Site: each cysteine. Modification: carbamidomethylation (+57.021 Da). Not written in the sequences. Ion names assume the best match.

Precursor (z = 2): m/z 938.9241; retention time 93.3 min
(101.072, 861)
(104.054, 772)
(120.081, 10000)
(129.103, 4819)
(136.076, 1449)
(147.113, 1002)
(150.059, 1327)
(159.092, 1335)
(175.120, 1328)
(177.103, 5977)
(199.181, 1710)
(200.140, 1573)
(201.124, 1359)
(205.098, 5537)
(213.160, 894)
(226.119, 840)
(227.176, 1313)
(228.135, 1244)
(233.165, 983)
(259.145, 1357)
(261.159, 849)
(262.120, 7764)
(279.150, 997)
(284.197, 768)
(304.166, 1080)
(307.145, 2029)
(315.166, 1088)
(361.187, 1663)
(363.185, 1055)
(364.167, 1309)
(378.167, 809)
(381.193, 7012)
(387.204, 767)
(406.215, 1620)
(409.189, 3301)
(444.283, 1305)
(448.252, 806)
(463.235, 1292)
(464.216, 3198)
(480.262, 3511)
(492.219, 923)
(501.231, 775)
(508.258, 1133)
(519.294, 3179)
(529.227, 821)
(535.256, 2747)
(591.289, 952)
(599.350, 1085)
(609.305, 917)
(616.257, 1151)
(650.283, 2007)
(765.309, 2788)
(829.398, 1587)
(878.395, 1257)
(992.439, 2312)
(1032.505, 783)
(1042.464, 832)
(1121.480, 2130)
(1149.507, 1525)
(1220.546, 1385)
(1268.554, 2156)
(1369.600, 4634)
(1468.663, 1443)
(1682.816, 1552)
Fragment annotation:
- y1, 150.059
- y4, 464.216
- y5, 535.256
- y6, 650.283
- y7, 765.309
- y8, 878.395
- y9, 992.439
- y10, 1121.480
- y11, 1268.554
- y12, 1369.600
- y13, 1468.663
- b2, 205.098
- b3, 262.120
- b4, 409.189
- b5, 508.258
- b6, 609.305
- b6-H2O, 591.289
- a2, 177.103
- a4, 381.193
- a5, 480.262
- int. AK, 200.140
- int. VT, 201.124
- int. NI, 228.135
- int. GFV, 304.166
- int. DAK, 315.166
- int. TFE, 378.167
- imm M, 104.054
- imm F, 120.081
Putative peptide: GFGFVTFENIDDAKDAM (confidence 99%)
Molecular formula: C84H121N19O28S; Calculated monoisotopic mass: 1875.8349 Da; Mass error: -0.7 ppm; Matched intensity: 63%; Cleavages seen: 13 of 16; Protein match: Cold-inducible RNA-binding protein (CIRBP, Q14011); Protein positions: 48-64; Organism: Homo sapiens; Measured neutral mass: 1875.834 Da

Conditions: Taxonomy: Homo sapiens. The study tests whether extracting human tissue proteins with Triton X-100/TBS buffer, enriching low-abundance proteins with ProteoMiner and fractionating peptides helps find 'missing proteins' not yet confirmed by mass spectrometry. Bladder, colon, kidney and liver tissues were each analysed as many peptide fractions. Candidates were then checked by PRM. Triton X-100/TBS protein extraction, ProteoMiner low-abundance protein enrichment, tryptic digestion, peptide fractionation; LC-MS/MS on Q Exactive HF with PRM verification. Sample conditions: material: kidney tissue; method: LC-MS/MS, Q Exactive HF. Peptide fragmentation: HCD.